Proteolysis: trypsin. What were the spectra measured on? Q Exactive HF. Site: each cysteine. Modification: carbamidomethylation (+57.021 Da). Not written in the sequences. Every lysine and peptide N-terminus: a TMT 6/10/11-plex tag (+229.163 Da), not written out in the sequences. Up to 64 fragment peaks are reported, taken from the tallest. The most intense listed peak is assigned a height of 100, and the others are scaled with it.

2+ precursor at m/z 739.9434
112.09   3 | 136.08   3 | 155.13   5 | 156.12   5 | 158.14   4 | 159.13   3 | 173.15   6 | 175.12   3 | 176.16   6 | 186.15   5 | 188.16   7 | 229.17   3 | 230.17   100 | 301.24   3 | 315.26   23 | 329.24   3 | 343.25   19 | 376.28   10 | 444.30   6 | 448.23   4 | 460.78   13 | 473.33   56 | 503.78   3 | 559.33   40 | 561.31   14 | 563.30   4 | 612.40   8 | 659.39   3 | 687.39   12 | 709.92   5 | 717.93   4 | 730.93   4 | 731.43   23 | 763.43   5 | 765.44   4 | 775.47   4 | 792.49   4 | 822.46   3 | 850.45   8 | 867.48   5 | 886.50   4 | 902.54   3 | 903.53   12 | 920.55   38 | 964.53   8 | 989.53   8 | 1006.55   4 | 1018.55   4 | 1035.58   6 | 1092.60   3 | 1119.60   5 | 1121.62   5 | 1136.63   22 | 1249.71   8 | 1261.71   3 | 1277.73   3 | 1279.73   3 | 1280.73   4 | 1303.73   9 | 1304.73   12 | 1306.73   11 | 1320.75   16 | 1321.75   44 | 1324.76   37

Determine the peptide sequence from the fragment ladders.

Precursor m/z 739.9434, charge 2+, neutral mass 1477.872 Da.

y series, C-terminal end first, starting from the mass of water plus a proton (19.018):
y1 376.28: +357.26 = K(+229.16)
y2 473.33: +97.05 = P
y4 792.49: +319.16 = a gap consistent with R + Y
y5 920.55: +128.06 = Q
y6 1035.58: +115.03 = D
y7 1136.63: +101.05 = T
Remaining mass between the last y ion and MH+: 342.25 = L/I with the terminal +229.16

From a start of one proton (1.007), the b ions read from the N-terminal end:
b1 343.25: +342.24 = L/I with the terminal +229.16
b2 444.30: +101.05 = T
b3 559.33: +115.03 = D
b4 687.39: +128.06 = Q
b5 850.45: +163.06 = Y
b6 1006.55: +156.10 = R
What remains between the final b ion and the whole peptide (MH+, less water)? 454.32 = a gap consistent with K(+229.16) + P

The matched sequence, ITDQYRPK, has a theoretical mass of 1477.866 Da. Telling L from I takes more than these masses.

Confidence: 99%
Fragment ions:
- 112.09: imm(R-17)
- 136.08: imm(Y)
- 230.17: cleaved tag
- 315.26: a1
- 343.25: b1
- 376.28: y1
- 444.30: b2
- 448.23: QYR internal
- 460.78: y5^2
- 473.33: y2
- 503.78: b6^2
- 559.33: b3
- 612.40: y3-17
- 659.39: a4
- 687.39: b4
- 730.93: parent-18^2
- 731.43: parent-17^2
- 775.47: y4-17
- 792.49: y4
- 822.46: a5
- 850.45: b5
- 903.53: y5-17
- 920.55: y5
- 989.53: b6-17
- 1006.55: b6
- 1018.55: y6-17
- 1035.58: y6
- 1119.60: y7-17
- 1136.63: y7